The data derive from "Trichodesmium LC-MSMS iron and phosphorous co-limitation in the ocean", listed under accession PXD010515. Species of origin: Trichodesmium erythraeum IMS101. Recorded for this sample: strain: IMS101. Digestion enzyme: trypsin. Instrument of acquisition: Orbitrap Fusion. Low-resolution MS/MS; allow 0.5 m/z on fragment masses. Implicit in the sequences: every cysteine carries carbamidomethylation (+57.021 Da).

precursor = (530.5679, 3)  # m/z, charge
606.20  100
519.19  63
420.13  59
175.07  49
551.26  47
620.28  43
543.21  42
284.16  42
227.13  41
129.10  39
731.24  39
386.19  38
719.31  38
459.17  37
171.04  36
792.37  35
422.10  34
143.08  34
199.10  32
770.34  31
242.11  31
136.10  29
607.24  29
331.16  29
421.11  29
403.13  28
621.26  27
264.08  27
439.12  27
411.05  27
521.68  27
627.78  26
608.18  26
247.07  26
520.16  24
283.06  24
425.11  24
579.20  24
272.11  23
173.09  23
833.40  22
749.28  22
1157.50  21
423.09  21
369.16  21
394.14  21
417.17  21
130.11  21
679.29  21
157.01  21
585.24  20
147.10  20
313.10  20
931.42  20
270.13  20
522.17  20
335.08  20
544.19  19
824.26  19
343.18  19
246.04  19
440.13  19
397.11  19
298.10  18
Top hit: QYFGETDETVNMR
Confidence: confident, 99%
Mods: none
Intensity explained: 26%
Bond coverage: 7 of 12
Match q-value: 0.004
Stretches of unproven order: Y2-F3, G4-D7, N11-M12
What each peak is:
175.07	y_1
420.13	y_3
519.19	y_4
620.28	y_5
749.28	y_6
731.24	y_12++
439.12	b_3
157.01	y_1-H2O
403.13	y_3-NH3
422.10	b_3-NH3
264.08	a_2
411.05	a_3
136.10	immonium Y
520.16	y_4 iso1